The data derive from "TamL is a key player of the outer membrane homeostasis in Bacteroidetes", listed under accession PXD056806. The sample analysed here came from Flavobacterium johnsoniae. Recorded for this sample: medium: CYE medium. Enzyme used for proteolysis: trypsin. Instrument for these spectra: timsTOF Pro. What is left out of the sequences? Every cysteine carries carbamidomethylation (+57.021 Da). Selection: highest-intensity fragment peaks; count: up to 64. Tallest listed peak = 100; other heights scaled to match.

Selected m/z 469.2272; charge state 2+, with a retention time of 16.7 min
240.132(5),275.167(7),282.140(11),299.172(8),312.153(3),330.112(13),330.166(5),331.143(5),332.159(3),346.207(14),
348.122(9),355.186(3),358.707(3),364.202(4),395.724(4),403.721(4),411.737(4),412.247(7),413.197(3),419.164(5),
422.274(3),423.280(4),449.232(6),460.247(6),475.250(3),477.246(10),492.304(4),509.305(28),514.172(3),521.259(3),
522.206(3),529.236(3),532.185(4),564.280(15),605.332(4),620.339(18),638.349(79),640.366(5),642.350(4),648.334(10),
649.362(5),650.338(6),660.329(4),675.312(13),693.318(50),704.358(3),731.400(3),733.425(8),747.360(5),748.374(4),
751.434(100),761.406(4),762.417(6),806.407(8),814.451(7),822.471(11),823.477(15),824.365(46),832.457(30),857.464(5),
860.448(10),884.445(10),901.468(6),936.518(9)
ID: LMESMAQK
Certainty: 0.99
PTMs: none | Error: -1.1 ppm | Explained intensity: 26% | Cleavages seen: 6 of 7 | Protein match: L-proline dehydrogenase (SAMN05444388_11539, A0A1M6TKJ6) | Protein's organism: Flavobacterium johnsoniae
Peak assignments: 693.32: y6 | 824.37: y7 | 564.28: y5 | 346.21: y3 | 330.11: internal-MES-H2O | 675.31: y6-H2O | 477.25: y4 | 348.12: internal-MES | 275.17: y2 | 331.14: internal-MAQ
Apparently also in the isolation window: NALESFKK [z=2] - 299.17: b3 | 422.27: y3 | 509.31: y4 | 638.35: y5 | 751.43: y6 | 822.47: y7